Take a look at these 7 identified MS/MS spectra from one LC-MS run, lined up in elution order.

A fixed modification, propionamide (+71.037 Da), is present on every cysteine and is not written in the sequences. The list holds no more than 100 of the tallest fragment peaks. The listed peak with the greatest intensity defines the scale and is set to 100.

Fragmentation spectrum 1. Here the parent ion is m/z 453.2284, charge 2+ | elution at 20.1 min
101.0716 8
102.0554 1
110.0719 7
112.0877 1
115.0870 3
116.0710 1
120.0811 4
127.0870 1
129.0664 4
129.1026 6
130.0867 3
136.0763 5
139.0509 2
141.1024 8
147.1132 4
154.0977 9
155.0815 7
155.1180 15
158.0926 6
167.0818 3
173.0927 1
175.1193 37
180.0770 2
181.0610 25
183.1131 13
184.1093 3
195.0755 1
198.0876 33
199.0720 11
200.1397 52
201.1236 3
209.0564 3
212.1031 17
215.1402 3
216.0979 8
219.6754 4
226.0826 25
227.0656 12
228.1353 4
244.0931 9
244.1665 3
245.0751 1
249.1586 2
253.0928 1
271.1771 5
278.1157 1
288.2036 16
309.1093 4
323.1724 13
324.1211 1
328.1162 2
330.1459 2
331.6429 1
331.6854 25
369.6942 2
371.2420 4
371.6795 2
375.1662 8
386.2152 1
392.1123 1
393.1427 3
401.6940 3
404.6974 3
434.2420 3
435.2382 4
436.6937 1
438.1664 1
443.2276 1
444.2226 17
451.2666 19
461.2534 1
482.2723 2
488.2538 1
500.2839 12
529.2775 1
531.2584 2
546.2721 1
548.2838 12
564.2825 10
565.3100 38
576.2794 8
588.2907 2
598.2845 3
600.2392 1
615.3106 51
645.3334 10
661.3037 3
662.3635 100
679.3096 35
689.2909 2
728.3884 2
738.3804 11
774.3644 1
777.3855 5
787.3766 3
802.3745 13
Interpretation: QDPNYLR, 99%
Elemental formula: C39H60N12O13
Monoisotopic mass: 904.4403 Da
Bonds covered: 6 of 6
Ions assigned:
a1 101.0716
imm R-NH3 112.0877
imm Y 136.0763
y1-NH3 158.0926
y1 175.1193
internal-PN-CO 184.1093
internal-PN 212.1031
a2 216.0979
b2-H2O 226.0826
b2-NH3 227.0656
b2 244.0931
y2-NH3 271.1771
internal-NY 278.1157
y2 288.2036
y5-NH3++ 323.1724
b3-NH3 324.1211
y5++ 331.6854
internal-PNY 375.1662
y3-NH3 434.2420
b4-NH3 438.1664
precursor-H2O++ 444.2226
y3 451.2666
internal-PNYL 488.2538
y4-NH3 548.2838
y4 565.3100
b5-H2O 600.2392
y5-NH3 645.3334
y5 662.3635
y6 777.3855

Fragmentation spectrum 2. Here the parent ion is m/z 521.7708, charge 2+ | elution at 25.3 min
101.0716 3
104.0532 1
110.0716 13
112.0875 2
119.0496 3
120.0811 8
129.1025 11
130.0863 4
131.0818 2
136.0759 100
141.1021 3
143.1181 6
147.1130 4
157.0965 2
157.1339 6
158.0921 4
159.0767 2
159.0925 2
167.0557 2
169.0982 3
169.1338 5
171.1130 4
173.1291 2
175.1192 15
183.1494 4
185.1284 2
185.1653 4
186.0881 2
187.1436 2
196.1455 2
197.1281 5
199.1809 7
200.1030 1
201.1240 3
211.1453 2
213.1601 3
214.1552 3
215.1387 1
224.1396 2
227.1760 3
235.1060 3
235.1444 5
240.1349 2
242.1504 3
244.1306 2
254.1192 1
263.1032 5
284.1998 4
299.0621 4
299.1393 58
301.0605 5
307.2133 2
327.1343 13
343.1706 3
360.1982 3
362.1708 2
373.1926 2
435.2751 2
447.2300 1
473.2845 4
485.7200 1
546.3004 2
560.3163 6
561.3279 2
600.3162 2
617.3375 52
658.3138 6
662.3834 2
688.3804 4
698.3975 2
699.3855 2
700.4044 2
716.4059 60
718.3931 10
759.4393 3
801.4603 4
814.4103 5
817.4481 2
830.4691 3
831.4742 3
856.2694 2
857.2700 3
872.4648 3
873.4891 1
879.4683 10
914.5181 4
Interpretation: YYVGSLNAR, 99%
Elemental formula: C47H71N13O14
Monoisotopic mass: 1041.5243 Da
Bonds covered: 7 of 8
Ions assigned:
imm R-NH3 112.0875
internal-VG-CO 129.1025
imm Y 136.0759
internal-VG 157.0965
y1-NH3 158.0921
internal-SL-CO 173.1291
y1 175.1192
internal-NA 186.0881
internal-SL 201.1240
internal-VGS 244.1306
a2 299.1393
b2 327.1343
y3-NH3 343.1706
y3 360.1982
y4 473.2845
y5 560.3163
y6-NH3 600.3162
y6 617.3375
y7-H2O 698.3975
y7-NH3 699.3855
y7 716.4059
y8 879.4683

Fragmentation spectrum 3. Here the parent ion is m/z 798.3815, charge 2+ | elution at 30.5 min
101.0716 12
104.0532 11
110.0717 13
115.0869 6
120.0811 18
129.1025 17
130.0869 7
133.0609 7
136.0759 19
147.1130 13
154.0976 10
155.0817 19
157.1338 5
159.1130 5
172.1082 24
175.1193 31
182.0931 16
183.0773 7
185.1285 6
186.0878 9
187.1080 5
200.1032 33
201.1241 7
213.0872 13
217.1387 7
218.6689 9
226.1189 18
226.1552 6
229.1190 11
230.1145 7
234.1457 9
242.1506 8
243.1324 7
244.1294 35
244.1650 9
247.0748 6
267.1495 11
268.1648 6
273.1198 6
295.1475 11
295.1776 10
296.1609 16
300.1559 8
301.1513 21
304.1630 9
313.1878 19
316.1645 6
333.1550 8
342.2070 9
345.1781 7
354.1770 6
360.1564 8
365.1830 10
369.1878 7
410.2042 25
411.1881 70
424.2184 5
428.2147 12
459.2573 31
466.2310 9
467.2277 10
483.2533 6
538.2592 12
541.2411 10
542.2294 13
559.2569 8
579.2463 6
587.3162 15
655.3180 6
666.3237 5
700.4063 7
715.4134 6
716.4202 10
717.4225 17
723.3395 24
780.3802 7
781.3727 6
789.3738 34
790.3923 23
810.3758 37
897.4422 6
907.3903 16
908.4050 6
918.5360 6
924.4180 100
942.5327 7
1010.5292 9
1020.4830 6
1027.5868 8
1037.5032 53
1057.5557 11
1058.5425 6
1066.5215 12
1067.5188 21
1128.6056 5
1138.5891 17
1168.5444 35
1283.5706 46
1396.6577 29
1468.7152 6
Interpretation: QALDMINSGQAYER, 99%
Elemental formula: C66H106N20O24S
Monoisotopic mass: 1594.7410 Da
Bonds covered: 12 of 13
Ions assigned:
a1 101.0716
imm M 104.0532
imm Y 136.0759
internal-AL-CO 157.1338
a2 172.1082
y1 175.1193
b2-H2O 182.0931
b2-NH3 183.0773
internal-AL 185.1285
internal-GQ 186.0878
b2 200.1032
internal-LD-CO 201.1241
internal-LD 229.1190
internal-DM 247.0748
internal-SGQ 273.1198
b3-H2O 295.1776
b3-NH3 296.1609
internal-ALD 300.1559
y2 304.1630
b3 313.1878
internal-LDM 360.1564
b4-H2O 410.2042
b4-NH3 411.1881
b4 428.2147
y3 467.2277
y4 538.2592
b5-H2O 541.2411
b5-NH3 542.2294
b5 559.2569
b6-NH3 655.3180
y5 666.3237
y6 723.3395
precursor-H2O++ 789.3738
y7 810.3758
y8-NH3 907.3903
y8 924.4180
y9-NH3 1020.4830
y9 1037.5032
y10 1168.5444
y11 1283.5706
y12 1396.6577

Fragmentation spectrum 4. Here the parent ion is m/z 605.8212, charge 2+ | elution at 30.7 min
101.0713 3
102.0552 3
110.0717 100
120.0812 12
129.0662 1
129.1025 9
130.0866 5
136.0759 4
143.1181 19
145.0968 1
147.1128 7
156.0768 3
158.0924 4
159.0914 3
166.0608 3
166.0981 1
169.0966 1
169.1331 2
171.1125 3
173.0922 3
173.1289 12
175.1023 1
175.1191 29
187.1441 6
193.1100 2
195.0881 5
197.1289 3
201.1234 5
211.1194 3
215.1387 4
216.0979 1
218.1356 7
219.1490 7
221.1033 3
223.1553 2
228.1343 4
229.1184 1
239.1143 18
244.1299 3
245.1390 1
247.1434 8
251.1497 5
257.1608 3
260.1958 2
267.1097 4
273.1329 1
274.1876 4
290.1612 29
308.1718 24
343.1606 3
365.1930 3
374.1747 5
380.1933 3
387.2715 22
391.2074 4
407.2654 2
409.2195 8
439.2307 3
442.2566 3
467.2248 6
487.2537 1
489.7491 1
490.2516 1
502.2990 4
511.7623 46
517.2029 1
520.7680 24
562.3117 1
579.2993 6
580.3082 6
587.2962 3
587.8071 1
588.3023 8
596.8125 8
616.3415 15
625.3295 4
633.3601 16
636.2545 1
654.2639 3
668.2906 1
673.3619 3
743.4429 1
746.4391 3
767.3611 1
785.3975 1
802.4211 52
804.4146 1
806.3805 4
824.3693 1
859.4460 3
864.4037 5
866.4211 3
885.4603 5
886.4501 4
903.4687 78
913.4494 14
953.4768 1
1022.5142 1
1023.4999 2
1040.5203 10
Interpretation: GIHTWNDLVR, 99%
Elemental formula: C54H83N17O15
Monoisotopic mass: 1209.6255 Da
Bonds covered: 8 of 9
Ions assigned:
imm H 110.0717
a2 143.1181
y1-NH3 158.0924
imm W 159.0914
b2 171.1125
y1 175.1191
internal-DL-CO 201.1234
internal-HT-CO 211.1194
internal-HT-H2O 221.1033
internal-IH-CO 223.1553
internal-DL 229.1184
internal-HT 239.1143
internal-IH 251.1497
y2-NH3 257.1608
y2 274.1876
b3-H2O 290.1612
b3 308.1718
internal-NDL 343.1606
y3 387.2715
b4-H2O 391.2074
b4 409.2195
y4 502.2990
y8-H2O++ 511.7623
internal-TWND 517.2029
y8++ 520.7680
precursor-H2O++ 596.8125
y5 616.3415
y6-NH3 785.3975
y6 802.4211
b7 824.3693
y7-H2O 885.4603
y7-NH3 886.4501
y7 903.4687
y8-H2O 1022.5142
y8-NH3 1023.4999
y8 1040.5203

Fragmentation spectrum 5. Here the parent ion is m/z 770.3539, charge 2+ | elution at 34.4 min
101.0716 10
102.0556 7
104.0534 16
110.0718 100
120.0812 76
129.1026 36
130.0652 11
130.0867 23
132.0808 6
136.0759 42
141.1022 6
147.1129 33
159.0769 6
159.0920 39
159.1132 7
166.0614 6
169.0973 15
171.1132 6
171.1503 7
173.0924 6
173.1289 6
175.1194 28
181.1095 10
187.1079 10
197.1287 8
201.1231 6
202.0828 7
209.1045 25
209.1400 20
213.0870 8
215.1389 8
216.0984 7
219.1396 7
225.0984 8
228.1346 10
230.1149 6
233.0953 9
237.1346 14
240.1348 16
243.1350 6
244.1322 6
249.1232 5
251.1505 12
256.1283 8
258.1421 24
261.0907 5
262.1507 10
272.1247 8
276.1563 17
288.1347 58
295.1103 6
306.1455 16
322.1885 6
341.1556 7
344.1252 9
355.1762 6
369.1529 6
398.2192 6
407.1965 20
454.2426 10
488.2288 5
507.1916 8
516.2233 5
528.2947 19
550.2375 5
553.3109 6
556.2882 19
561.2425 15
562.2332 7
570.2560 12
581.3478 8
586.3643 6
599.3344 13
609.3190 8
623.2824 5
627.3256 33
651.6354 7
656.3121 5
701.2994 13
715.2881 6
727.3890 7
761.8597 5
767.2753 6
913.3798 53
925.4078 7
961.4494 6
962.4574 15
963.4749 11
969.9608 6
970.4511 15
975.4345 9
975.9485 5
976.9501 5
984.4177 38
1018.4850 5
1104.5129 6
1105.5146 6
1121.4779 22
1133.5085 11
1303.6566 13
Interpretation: GTFLHAPDMYMEK, 99%
Elemental formula: C69H102N16O20S2
Monoisotopic mass: 1538.6898 Da
Bonds covered: 10 of 12
Ions assigned:
imm E 102.0556
imm M 104.0534
imm H 110.0718
imm F 120.0812
y1-H2O 129.1026
y1-NH3 130.0867
imm Y 136.0759
internal-AP-CO 141.1022
y1 147.1129
b2 159.0769
internal-AP 169.0973
internal-HA-CO 181.1095
internal-HA 209.1045
internal-PD 213.0870
internal-ME-CO 233.0953
internal-TF 249.1232
internal-LH 251.1505
y2-H2O 258.1421
internal-ME 261.0907
y2 276.1563
b3-H2O 288.1347
internal-MY 295.1103
b3 306.1455
internal-LHA 322.1885
internal-PDM 344.1252
internal-FLH 398.2192
y3 407.1965
internal-PDMY 507.1916
a5 528.2947
b5 556.2882
y9++ 561.2425
y4 570.2560
a6 599.3344
b6-H2O 609.3190
b6 627.3256
y5 701.2994
internal-PDMYME 767.2753
y7 913.3798
b9 970.4511
y8 984.4177
a10 1105.5146
y9 1121.4779
b10 1133.5085

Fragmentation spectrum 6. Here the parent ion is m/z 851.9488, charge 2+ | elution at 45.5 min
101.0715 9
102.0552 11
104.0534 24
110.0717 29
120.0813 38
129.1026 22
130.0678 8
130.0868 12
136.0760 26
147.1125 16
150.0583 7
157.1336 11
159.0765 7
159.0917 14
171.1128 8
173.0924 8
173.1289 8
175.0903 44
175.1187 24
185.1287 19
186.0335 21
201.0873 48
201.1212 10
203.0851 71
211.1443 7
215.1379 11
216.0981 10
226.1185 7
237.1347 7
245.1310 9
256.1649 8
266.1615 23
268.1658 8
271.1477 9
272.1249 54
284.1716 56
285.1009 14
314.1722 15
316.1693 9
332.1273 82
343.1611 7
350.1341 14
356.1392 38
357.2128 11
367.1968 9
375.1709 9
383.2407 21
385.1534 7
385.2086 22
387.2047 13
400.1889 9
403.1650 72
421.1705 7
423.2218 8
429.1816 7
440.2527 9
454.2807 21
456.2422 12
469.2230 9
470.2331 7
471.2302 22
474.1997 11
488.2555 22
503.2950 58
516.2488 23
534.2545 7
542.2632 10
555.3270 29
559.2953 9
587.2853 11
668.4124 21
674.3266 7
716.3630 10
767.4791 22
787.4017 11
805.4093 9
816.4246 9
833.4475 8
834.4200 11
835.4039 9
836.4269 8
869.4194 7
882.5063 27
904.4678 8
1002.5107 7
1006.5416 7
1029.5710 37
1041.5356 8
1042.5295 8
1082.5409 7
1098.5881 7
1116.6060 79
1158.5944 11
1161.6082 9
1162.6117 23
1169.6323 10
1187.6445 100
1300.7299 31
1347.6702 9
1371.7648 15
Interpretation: MAEALASFDVLTAVHK, 99%
Elemental formula: C76H123N19O23S
Monoisotopic mass: 1701.8760 Da
Bonds covered: 14 of 15
Ions assigned:
imm E 102.0552
imm M 104.0534
imm H 110.0717
imm F 120.0813
y1-H2O 129.1026
y1-NH3 130.0868
y1 147.1125
internal-AL-CO 157.1336
internal-AS 159.0765
internal-AV 171.1128
internal-TA 173.0924
a2 175.0903
internal-AL 185.1287
internal-AE 201.0873
b2 203.0851
internal-LT 215.1379
internal-VH 237.1347
internal-ALA 256.1649
y2-H2O 266.1615
internal-AEA 272.1249
y2 284.1716
internal-EAL 314.1722
b3 332.1273
internal-SFD 350.1341
a4 375.1709
y3 383.2407
b4-H2O 385.1534
internal-AEAL 385.2086
b4 403.1650
internal-ASFD 421.1705
y4 454.2807
a5 488.2555
b5 516.2488
y5 555.3270
a6 559.2953
b6 587.2853
y6 668.4124
y7 767.4791
y8 882.5063
y9 1029.5710
y10-H2O 1098.5881
y10 1116.6060
y11-H2O 1169.6323
y11 1187.6445
y12 1300.7299
y13 1371.7648

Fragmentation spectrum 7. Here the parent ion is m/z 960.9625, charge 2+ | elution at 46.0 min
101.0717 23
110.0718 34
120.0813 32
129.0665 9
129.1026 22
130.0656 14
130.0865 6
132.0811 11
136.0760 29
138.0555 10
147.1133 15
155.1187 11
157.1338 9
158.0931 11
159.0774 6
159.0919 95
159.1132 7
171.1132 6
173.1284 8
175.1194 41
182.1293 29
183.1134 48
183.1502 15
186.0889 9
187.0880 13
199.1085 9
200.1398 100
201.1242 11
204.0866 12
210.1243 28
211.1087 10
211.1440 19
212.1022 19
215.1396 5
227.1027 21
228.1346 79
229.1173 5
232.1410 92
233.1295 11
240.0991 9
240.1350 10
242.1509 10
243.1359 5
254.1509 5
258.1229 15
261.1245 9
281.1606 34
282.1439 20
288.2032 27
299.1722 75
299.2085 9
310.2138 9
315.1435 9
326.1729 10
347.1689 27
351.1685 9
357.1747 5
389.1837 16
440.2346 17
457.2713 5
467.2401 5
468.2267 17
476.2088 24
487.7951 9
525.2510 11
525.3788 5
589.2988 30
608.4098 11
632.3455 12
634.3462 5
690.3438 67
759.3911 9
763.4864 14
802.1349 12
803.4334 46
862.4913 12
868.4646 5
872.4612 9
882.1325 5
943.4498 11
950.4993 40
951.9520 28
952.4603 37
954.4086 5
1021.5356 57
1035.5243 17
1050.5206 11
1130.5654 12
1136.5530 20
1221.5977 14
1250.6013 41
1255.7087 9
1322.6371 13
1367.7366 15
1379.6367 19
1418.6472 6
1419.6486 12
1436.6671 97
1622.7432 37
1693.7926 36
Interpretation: QVAWGENDAFITLEDGR, 99%
Elemental formula: C84H125N23O29
Monoisotopic mass: 1919.9014 Da
Bonds covered: 15 of 16
Ions assigned:
a1 101.0717
imm F 120.0813
y1-NH3 158.0931
imm W 159.0919
internal-VA 171.1132
y1 175.1194
a2 200.1398
b2-H2O 210.1243
b2-NH3 211.1087
internal-IT 215.1396
b2 228.1346
y2 232.1410
internal-LE 243.1359
internal-AW 258.1229
b3-H2O 281.1606
b3-NH3 282.1439
b3 299.1722
internal-AWG 315.1435
y3 347.1689
b4-H2O 467.2401
b4-NH3 468.2267
y4 476.2088
b5-NH3 525.2510
y5 589.2988
y6 690.3438
y7 803.4334
y8 950.4993
precursor-H2O++ 951.9520
precursor-NH3++ 952.4603
b9-NH3 954.4086
y9 1021.5356
y10 1136.5530
y11 1250.6013
y12 1379.6367
y13-H2O 1418.6472
y13-NH3 1419.6486
y13 1436.6671
y14 1622.7432
y15 1693.7926

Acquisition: The digestion used trypsin. For these measurements the instrument was Q Exactive.